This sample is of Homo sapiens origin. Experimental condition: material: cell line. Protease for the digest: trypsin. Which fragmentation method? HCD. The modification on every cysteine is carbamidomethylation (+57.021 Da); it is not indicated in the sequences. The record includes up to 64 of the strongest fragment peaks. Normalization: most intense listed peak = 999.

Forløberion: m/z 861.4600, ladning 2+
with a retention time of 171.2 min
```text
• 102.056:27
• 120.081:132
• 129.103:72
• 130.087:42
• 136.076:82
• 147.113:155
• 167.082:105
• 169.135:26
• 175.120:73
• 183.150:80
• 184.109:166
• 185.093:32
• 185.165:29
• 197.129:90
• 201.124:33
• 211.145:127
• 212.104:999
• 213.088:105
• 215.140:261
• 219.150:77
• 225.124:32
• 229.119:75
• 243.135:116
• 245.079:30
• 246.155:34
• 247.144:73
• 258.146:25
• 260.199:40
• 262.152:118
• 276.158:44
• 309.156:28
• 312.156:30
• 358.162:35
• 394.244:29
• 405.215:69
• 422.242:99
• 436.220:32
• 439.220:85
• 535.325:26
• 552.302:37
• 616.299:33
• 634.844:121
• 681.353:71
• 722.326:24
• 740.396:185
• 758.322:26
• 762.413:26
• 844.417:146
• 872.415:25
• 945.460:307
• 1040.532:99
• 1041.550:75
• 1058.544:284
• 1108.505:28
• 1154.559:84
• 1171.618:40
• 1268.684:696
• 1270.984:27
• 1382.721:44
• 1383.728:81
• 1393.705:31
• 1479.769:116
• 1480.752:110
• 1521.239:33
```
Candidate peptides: {"ELPNPLLTYELYEK": "80%", "ELPNPLLTYQ(+0.98)LYEK": "10%"}
Measured neutral mass: 1720.905 Da
Fragment assignments under the best match: 212.104 -> int. PN | 1268.684 -> y10 | 945.460 -> y7 | 1058.544 -> y8 | 215.140 -> a2 | 740.396 -> y12²⁺ | 184.109 -> int. PN-CO | 147.113 -> y1 | 844.417 -> y6 | 211.145 -> int. LP | 634.844 -> y10²⁺ | 1479.769 -> y12 | 243.135 -> b2 | 422.242 -> int. LPNP | 1040.532 -> y8-H2O | 439.220 -> y3 | 136.076 -> immonium Y | 183.150 -> int. LP-CO | 1041.550 -> b9 | 129.103 -> y1-H2O | 681.353 -> y5 | 1382.721 -> y11 | 276.158 -> y2 | 130.087 -> y1-NH3 | 1171.618 -> y9 | 552.302 -> y4 | 225.124 -> b2-H2O | 436.220 -> b4-H2O | 309.156 -> int. PNP | 102.056 -> a1 | 535.325 -> int. PNPLL | 258.146 -> y2-H2O